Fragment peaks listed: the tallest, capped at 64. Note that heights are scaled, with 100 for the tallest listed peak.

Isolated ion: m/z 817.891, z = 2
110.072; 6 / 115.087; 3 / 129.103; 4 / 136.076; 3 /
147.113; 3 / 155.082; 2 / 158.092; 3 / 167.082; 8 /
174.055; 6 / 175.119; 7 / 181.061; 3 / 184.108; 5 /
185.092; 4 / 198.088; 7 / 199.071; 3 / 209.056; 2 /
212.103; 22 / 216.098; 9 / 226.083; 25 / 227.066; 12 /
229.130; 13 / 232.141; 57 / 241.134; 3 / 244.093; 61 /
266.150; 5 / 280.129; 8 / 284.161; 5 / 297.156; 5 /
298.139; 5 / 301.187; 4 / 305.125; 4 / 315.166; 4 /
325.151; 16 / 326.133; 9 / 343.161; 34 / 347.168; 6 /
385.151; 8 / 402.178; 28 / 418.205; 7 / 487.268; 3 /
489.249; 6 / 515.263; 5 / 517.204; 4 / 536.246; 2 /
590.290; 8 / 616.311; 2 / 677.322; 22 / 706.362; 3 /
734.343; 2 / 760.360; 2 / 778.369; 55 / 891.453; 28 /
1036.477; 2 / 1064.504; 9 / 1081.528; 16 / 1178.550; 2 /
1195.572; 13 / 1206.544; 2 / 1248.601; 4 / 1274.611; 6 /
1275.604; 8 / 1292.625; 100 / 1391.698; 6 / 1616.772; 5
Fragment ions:
- y1-NH3, 158.092
- y1, 175.119
- internal PN-CO, 184.108
- internal PN, 212.103
- a2, 216.098
- b2-H2O, 226.083
- b2-NH3, 227.066
- y2, 232.141
- b2, 244.093
- internal NW[Trp->Kynurenin], 305.125
- a3, 315.166
- b3-H2O, 325.151
- b3-NH3, 326.133
- b3, 343.161
- y3, 347.168
- internal PNW[Trp->Kynurenin], 402.178
- y4, 418.205
- internal PNW[Trp->Kynurenin]L, 515.263
- b5-H2O, 536.246
- y6, 590.290
- internal PNW[Trp->Kynurenin]LT, 616.311
- y7, 677.322
- y8-H2O, 760.360
- y8, 778.369
- y9, 891.453
- y10-NH3, 1064.504
- y10, 1081.528
- y11-NH3, 1178.550
- y11, 1195.572
- y12-H2O, 1274.611
- y12-NH3, 1275.604
- y12, 1292.625
- y13, 1391.698
Putative peptide: QDVPNW[Trp->Kynurenin]LTSTAADGR
Confidence: good, 90%
Mods: oxidation to kynurenine on W6
Calculated mass: 1633.7696 Da
Backbone bonds with an ion: 12 of 14
Precursor neutral mass: 1633.767 Da
Order not shown by the fragments: Q1-D2, T10-A11

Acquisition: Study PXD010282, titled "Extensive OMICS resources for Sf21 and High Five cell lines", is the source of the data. Species in the dataset: Spodoptera frugiperda and Trichoplusia ni. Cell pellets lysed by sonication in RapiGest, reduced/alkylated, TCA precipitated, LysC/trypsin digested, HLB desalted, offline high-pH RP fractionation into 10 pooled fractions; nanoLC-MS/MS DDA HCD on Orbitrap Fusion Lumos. Conditions of this sample: strain: Sf21; material: cells; extract: tryptic peptides, high pH reversed-phase prefractionated; method: MaxQuant Andromeda peak list, HCD FTMS. Protease for the digest: trypsin. Fragment peaks have been charge-reduced to 1+ wherever their charge could be determined.